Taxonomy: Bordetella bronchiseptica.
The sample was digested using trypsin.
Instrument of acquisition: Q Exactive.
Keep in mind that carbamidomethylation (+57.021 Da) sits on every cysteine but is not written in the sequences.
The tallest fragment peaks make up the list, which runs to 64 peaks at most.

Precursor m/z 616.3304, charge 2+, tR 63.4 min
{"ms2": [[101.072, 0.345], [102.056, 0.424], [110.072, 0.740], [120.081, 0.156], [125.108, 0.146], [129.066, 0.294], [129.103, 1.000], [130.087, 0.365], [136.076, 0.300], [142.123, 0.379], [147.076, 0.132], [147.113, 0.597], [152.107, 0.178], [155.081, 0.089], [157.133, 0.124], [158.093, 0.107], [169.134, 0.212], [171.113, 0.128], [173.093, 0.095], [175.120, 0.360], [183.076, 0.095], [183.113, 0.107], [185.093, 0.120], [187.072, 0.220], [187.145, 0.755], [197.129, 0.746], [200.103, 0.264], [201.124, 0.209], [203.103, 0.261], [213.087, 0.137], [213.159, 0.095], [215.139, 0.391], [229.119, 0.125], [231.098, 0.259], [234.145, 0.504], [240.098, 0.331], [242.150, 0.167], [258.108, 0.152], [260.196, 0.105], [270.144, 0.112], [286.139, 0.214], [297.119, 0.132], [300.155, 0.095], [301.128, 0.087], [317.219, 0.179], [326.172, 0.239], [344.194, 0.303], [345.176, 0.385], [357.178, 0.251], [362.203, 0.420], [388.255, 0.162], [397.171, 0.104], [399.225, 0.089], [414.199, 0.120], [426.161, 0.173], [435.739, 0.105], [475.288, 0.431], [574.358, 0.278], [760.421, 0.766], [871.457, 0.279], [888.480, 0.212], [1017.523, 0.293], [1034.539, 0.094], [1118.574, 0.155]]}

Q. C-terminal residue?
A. K (lysine).

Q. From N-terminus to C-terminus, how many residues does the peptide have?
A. The peptide has 11 residues.

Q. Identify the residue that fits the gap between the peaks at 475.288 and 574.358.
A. The difference is 99.070, which corresponds to valine (V), residue mass 99.068.

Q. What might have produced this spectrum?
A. LTEQGEVIQSK
Estimated probability: 99%

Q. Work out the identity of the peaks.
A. [(101.072, "imm Q"), (102.056, "imm E"), (129.103, "y1-H2O"), (130.087, "y1-NH3"), (147.113, "y1"), (187.072, "int GE"), (187.145, "a2"), (197.129, "b2-H2O"), (201.124, "int EV-CO"), (203.103, "int TE-CO"), (213.087, "int TE-H2O"), (213.159, "int VI"), (215.139, "b2"), (229.119, "int EV"), (231.098, "int TE"), (234.145, "y2"), (240.098, "int EQ-H2O"), (242.150, "int IQ"), (258.108, "int EQ"), (286.139, "int GEV"), (326.172, "b3-H2O"), (344.194, "y3-H2O"), (345.176, "y3-NH3"), (362.203, "y3"), (399.225, "int GEVI"), (414.199, "int QGEV"), (435.739, "y8-H2O 2+"), (475.288, "y4"), (574.358, "y5"), (760.421, "y7"), (871.457, "y8-NH3"), (888.480, "y8"), (1017.523, "y9"), (1118.574, "y10")]